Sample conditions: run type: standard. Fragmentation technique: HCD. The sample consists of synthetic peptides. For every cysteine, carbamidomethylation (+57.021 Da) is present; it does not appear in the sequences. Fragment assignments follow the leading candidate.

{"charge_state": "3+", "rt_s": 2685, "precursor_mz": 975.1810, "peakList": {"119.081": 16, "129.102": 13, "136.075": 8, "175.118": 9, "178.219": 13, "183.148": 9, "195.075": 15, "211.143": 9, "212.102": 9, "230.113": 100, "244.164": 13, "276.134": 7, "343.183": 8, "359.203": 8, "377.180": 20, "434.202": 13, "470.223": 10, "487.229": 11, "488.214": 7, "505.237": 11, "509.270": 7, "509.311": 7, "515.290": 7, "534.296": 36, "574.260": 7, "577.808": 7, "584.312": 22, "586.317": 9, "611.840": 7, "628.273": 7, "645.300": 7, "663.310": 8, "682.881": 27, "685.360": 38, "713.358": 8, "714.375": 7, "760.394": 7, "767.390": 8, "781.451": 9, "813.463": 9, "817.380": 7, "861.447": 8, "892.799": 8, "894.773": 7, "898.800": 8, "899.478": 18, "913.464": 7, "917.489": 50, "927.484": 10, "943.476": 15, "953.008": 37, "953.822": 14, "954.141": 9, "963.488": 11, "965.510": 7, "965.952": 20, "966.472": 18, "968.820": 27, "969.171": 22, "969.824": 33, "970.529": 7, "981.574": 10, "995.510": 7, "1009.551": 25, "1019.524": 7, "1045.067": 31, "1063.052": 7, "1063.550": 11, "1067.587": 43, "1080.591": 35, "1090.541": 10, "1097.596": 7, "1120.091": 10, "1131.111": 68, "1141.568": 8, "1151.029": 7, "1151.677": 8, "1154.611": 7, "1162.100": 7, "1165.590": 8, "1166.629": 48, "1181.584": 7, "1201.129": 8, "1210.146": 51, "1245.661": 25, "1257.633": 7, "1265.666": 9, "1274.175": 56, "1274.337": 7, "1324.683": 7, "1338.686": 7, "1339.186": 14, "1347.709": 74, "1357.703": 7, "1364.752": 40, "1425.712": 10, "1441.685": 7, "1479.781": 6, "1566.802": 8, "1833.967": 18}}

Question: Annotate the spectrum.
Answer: y(1)-H2O (129.102); internal PL-CO (183.148); internal PL (211.143); b(2)-H2O (212.102); b(2) (230.113); internal QF (276.134); b(3) (377.180); b(4) (434.202); internal PVASD (470.223); b(5)-H2O (487.229); b(5)-NH3 (488.214); b(5) (505.237); y(4) (515.290); y(10)++ (534.296); b(6)-H2O (574.260); y(11)++ (577.808); y(5)-H2O (584.312); b(7)-H2O (645.300); b(7) (663.310); y(13)++ (682.881); y(7) (760.394); b(9)-H2O (817.380); y(18)++ (917.489); y(19)++ (953.008); p-H2O+++ (969.171); y(9) (970.529); y(20)++ (1009.551); b(11) (1019.524); y(21)++ (1045.067); y(10) (1067.587); y(22)++ (1080.591); b(12) (1090.541); y(23)++ (1131.111); y(11) (1154.611); y(24)++ (1166.629); y(25)-H2O++ (1201.129); y(25)++ (1210.146); y(26)++ (1245.661); y(27)-NH3++ (1265.666); y(27)++ (1274.175); y(28)-NH3++ (1339.186); y(28)++ (1347.709); b(15) (1357.703); y(13) (1364.752); y(14) (1479.781); y(15) (1566.802); y(18) (1833.967)

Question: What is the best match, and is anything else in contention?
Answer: TQFGASATAALAPVASDPLSPPLSASPRDK
Chance of being right: 99%

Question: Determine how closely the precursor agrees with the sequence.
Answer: The mass error is +4.3 ppm, as the calculated m/z is 975.1768.

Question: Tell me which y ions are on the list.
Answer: y4, y7, y9, y10, y11, y13, y14, y15, y18, y19, y20, y21, y22, y23, y24, y25, y26, y27 and y28.

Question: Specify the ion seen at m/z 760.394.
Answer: Ion y(7) is the peak at m/z 760.394: the last 7 residues (SASPRDK), charge 1+.

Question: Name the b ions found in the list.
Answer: b2, b3, b4, b5, b7, b11, b12 and b15.